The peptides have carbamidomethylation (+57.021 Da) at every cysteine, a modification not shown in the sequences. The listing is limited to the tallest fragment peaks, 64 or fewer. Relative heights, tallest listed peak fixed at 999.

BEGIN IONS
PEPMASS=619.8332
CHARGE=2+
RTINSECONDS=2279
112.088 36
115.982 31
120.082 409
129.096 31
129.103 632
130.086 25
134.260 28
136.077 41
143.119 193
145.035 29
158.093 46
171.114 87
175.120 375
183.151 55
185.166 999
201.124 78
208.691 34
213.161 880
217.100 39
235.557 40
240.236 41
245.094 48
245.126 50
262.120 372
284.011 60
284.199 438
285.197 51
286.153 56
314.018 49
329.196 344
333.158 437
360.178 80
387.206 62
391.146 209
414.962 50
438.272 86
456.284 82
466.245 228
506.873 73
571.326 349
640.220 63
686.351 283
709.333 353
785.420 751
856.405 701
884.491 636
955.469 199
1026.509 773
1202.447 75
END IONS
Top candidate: LVAVFNEYQR (0.99)
Modifications: none
Monoisotopic mass: 1237.6455 Da
Precursor error: +5.1 ppm
Cleavages seen: 6 of 9
Source protein: Annexin A11 (ANXA11, P50995)
Position in protein: 391-400
Protein's organism: Homo sapiens
Order not fixed by the main ion series: L1-V2, N6-E7, Y8-Q9
Ion assignments:
- a2, 185.166
- b2, 213.161
- y8, 1026.509
- y6, 856.405
- b3, 284.199
- imm(F), 120.082
- y1, 175.120
- internal-FN, 262.120
- y5, 709.333
- y3, 466.245
- y7, 955.469
- internal-VA-28, 143.119
- internal-VA, 171.114
- y2-17, 286.153
- y1-17, 158.093
- imm(Y), 136.077
- imm(R-17), 112.088

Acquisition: Sample species: Homo sapiens. The fragments were produced by HCD.